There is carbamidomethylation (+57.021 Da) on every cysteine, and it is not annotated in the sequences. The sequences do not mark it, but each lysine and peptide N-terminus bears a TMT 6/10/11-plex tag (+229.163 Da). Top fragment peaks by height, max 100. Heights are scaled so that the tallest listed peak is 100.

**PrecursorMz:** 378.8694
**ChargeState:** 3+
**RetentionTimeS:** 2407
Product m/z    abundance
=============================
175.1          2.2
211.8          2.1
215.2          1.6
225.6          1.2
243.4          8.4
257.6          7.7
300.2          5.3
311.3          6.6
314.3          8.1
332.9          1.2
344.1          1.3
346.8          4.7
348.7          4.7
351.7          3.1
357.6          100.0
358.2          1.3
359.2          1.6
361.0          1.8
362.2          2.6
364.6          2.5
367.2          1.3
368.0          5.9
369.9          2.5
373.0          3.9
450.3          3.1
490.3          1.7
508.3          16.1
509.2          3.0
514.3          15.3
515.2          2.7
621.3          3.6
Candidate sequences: {"M(+15.99)HLEFGR": "moderate, 70%", "HFLMSDR": "very low, 15%", "MH(+15.99)LEFGR": "very low, 5%"}
Annotation, assuming the first:
- y1+, 175.1
- b2++, 257.6
- y5++, 311.3
- b3++, 314.3
- y3-NH3+, 362.2
- parent-H2O+++, 373.0
- y4+, 508.3
- y4+ 13C, 509.2
- b2+, 514.3
- b2+ 13C, 515.2
- y5+, 621.3

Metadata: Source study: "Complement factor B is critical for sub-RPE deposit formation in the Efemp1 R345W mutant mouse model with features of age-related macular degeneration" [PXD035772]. The sample was obtained from Mus musculus. Digestion enzyme: trypsin. Fragmentation by CID; spectra measured on Orbitrap Fusion Lumos. MS2 resolution: low (0.5 m/z tolerance).